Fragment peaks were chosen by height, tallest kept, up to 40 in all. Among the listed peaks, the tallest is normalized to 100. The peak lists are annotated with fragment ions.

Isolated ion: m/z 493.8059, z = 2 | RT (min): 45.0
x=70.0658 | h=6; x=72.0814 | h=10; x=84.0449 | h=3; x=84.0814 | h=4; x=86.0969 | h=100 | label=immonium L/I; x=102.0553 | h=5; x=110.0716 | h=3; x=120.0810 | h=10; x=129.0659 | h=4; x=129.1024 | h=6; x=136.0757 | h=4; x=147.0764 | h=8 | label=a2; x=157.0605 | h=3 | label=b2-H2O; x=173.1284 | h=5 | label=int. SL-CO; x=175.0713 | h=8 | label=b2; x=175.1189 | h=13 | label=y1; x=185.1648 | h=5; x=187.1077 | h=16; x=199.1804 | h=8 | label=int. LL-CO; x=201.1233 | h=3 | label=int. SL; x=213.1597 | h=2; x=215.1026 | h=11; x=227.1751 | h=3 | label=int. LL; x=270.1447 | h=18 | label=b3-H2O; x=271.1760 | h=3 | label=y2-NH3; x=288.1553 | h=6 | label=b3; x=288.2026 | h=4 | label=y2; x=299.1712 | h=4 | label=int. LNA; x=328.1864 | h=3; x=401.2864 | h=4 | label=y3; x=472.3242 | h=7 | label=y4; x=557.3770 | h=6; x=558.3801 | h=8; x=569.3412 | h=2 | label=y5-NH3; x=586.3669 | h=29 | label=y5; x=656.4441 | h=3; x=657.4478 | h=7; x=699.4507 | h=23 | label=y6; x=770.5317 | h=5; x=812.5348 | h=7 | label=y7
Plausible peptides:
* SSLLNAILR, probability 99%
Calculated mass: 985.5920 Da
Explained intensity: 68%
Backbone bonds with an ion: 7 of 8
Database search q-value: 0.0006

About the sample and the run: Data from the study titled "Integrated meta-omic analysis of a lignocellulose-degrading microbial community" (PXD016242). Experimental condition: organism: SEM1b microbial consortium (Ruminiclostridium thermocellum, Coprothermobacter proteolyticus, Methanothermobacter thermautotrophicus and others); material: cells from culture; medium: spruce cellulose medium; time: 23 h. The protease used was trypsin. Mass spectrometer Q Exactive, fragmentation HCD.